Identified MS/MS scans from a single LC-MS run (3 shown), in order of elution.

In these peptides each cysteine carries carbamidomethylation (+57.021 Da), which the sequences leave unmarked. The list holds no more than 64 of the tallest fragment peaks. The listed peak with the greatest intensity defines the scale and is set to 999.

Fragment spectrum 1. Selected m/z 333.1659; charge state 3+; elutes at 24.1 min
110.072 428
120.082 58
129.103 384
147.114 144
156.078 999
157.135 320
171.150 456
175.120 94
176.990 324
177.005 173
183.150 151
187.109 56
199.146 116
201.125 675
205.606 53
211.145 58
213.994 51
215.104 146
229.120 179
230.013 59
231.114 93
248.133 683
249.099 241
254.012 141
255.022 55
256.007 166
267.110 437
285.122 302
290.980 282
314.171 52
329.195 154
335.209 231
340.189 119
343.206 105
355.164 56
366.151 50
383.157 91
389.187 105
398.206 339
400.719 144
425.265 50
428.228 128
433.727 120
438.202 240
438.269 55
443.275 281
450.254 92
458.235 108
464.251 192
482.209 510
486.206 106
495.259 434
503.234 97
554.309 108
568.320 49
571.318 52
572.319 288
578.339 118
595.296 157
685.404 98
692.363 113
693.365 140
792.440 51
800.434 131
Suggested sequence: MKENPLEH
Estimated confidence: 0.99
Assigned peaks: 156.078 -> y1+, 248.133 -> y4++, 267.110 -> y2-H2O+, 495.259 -> y4+, 110.072 -> H immonium, 398.206 -> y3+, 285.122 -> y2+, 433.727 -> y7++, 340.189 -> int PLE, 486.206 -> b4-NH3+, 389.187 -> b3+, 503.234 -> b4+

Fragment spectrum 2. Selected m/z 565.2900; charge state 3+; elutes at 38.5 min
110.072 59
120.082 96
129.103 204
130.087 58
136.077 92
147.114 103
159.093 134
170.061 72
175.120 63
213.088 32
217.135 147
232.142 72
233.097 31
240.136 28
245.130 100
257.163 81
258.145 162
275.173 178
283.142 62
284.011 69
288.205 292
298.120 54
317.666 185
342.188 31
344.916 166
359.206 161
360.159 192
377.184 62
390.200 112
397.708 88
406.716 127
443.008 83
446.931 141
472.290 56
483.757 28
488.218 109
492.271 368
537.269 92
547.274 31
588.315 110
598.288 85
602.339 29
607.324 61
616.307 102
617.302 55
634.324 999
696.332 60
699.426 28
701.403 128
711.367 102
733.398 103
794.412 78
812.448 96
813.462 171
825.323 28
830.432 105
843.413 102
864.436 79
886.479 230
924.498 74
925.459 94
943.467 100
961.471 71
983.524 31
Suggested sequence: RDSKQ(deam)ITMVPFDQK
Estimated confidence: 0.90
Assigned peaks: 634.324 -> y5+, 129.103 -> y1-H2O+, 360.159 -> int PFD, 317.666 -> y5++, 275.173 -> y2+, 258.145 -> y2-NH3+, 406.716 -> b7-H2O++, 390.200 -> y3+, 588.315 -> a5+, 488.218 -> int PFDQ, 830.432 -> b7+, 147.114 -> y1+, 733.398 -> y6+, 616.307 -> b5+, 943.467 -> b8-H2O+, 120.082 -> F immonium, 537.269 -> y4+, 257.163 -> y2-H2O+, 864.436 -> y7+, 961.471 -> b8+, 130.087 -> y1-NH3+, 617.302 -> y5-NH3+

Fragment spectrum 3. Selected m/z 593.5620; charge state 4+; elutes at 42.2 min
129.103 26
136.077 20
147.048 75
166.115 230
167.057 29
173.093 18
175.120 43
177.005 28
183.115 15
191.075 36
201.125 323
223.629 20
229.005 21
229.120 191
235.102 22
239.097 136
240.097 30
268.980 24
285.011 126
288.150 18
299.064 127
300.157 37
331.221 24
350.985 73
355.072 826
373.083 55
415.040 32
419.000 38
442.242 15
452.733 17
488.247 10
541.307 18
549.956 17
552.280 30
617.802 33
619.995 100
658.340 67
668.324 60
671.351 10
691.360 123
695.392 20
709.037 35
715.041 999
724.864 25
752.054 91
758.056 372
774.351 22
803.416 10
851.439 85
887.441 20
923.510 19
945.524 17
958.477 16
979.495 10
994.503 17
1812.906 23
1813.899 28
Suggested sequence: VEAVDRPGVITMQALSEEDRR
Estimated confidence: 0.99
Assigned peaks: 715.041 -> y19+++, 758.056 -> y20+++, 201.125 -> a2+, 166.115 -> y2++, 229.120 -> b2+, 691.360 -> y18+++, 619.995 -> y16+++, 851.439 -> y15++, 658.340 -> y17+++, 668.324 -> y11++, 175.120 -> y1+, 300.157 -> b3+, 617.802 -> y10++, 552.280 -> y9++, 724.864 -> y12++, 331.221 -> y2+, 774.351 -> y6-NH3+, 223.629 -> y3++, 923.510 -> b9+, 288.150 -> y4++, 452.733 -> y7++, 442.242 -> int AVDR, 488.247 -> y8++

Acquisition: The biological source of the sample is Homo sapiens. Fragmentation was done with HCD.